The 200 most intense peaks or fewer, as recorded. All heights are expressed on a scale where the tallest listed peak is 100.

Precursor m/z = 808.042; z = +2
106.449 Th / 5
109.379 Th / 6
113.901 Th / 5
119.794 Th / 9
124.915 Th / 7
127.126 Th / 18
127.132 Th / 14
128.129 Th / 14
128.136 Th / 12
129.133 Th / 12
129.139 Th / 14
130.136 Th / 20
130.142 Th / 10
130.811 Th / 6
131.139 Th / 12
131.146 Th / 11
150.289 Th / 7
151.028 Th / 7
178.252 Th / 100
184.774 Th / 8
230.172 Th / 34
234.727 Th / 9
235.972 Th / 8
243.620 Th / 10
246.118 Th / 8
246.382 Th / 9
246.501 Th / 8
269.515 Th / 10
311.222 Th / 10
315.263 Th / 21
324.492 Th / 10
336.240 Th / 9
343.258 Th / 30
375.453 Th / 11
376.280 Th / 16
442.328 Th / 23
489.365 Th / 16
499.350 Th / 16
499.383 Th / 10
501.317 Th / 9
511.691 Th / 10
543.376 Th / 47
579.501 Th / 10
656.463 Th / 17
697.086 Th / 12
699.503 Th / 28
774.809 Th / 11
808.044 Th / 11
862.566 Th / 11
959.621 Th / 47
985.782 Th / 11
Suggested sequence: (tmt)-LVTIPYPILK(tmt), probability 99%
Backbone bonds with an ion: 8 of 9
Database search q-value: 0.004
From protein: histidine kinase (Dhaf_1240, B8G182)
Protein positions: 516-525
Specificity: one end was not made by the enzyme
Ion assignments: reporter ion = 127.126, reporter ion = 127.132, reporter ion = 128.129, reporter ion = 128.136, reporter ion = 129.133, reporter ion = 129.139, reporter ion = 130.136, reporter ion = 130.142, reporter ion = 131.139, reporter ion = 131.146, intact tag = 230.172, a1 = 315.263, b1 = 343.258, y1 = 376.280, b2 = 442.328, y2 = 489.365, b3 = 543.376, b4 = 656.463, y4 = 699.503, p²⁺ = 808.044, y5 = 862.566, y6 = 959.621

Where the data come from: The sample under study is from Desulfitobacterium hafniense DCB-2. Conditions of this sample: strain: DCB-2; material: cells; extract: OFF-Gel peptide fraction; fraction: 12. Digestion of the proteins employed trypsin. Instrument: Orbitrap Fusion Lumos; fragmentation: HCD.